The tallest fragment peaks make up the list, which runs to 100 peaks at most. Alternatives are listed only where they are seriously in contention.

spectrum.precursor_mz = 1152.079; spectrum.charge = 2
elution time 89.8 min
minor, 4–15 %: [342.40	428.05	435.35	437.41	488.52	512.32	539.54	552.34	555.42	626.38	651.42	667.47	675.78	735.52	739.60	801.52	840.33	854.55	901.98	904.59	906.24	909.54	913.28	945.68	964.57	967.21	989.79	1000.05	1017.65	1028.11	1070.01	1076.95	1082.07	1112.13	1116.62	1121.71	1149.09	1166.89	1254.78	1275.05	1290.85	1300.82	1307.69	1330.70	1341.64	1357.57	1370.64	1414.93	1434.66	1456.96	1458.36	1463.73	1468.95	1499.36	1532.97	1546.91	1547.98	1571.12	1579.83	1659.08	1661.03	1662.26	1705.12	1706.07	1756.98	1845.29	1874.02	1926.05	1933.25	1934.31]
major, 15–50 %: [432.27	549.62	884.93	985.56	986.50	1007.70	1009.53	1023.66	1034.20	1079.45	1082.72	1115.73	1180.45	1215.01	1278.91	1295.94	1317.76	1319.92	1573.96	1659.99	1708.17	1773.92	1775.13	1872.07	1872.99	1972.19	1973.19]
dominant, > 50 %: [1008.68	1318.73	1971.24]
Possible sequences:
* ATVVC[Carbamidomethyl]LINDFYPGSVNVVWK with a sodium ion in place of a proton (+21.982 Da) (unlocalised) (strong, 90%)
Protein's organism: Ovis aries
Peak labels:
y3 432.27
b7-H2O 739.60
b8-NH3 854.55
y16++ 967.21
y9 985.56
y9 isotope 986.50
y17-H2O++ 1007.70
b9 1008.68
b9 isotope 1009.53
y11 1295.94
b11-H2O 1300.82
b11 1318.73
b11 isotope 1319.92
y13 1546.91
b15 1659.08
y14 1659.99
y14 isotope 1661.03
b17 1872.07
b17 isotope 1872.99
b18 1971.24
b18 isotope 1972.19

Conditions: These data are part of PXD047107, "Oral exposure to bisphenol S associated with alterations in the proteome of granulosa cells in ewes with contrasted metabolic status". The sample analysed here came from Ovis aries. The sample: strain: Ile-de-France; material: granulosa cells from preovulatory follicles; fraction: gel band 4. Peptides were generated by digestion with trypsin. These spectra were measured on LTQ Orbitrap Velos. Fragment tolerance: 0.5 m/z.